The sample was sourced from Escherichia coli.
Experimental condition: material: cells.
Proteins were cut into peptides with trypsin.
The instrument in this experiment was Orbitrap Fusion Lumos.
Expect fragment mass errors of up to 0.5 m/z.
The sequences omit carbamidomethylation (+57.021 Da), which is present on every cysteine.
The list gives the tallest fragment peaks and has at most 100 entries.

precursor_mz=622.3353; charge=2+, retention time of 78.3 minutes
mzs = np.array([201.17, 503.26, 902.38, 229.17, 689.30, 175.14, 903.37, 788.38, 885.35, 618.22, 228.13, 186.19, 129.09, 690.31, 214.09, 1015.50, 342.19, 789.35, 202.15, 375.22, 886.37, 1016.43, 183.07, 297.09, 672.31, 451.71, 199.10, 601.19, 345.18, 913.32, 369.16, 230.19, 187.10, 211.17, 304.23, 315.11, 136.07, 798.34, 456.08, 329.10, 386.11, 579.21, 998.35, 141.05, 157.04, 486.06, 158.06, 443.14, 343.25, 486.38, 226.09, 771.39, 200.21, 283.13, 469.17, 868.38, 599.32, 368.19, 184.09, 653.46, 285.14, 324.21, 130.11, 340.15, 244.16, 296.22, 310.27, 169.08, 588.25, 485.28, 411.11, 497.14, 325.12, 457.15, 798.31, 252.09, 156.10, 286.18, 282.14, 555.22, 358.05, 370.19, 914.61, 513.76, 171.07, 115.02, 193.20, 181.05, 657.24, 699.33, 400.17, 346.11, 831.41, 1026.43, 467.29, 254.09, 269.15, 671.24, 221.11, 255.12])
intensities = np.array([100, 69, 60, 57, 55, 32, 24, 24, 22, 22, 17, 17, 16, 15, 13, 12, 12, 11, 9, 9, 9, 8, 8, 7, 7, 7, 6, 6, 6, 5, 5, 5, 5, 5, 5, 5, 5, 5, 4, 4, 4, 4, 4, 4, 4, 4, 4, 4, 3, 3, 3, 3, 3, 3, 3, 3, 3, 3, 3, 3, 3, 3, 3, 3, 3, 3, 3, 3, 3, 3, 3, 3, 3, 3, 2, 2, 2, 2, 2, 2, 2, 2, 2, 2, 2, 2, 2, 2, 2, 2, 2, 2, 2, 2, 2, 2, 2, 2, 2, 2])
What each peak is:
ion	m/z
y1 +R	175.14
y5	618.22
y6 +A	689.30
y8 +VN	902.38
y9 +L	1015.50
b2 +DI	229.17
b3 +L	342.19
b5 +VN	555.22
y1-H2O	157.04
y6-H2O	671.24
y6-NH3	672.31
y8-NH3	885.35
b3-H2O	324.21
a2	201.17
y6 M+1	690.31
y8-NH3 M+1	886.37
y8 M+1	903.37
y9 M+1	1016.43
Peptide: DILVNALNESR - weak; or DILNVALNESR - weak
These differ by one swap of neighbours.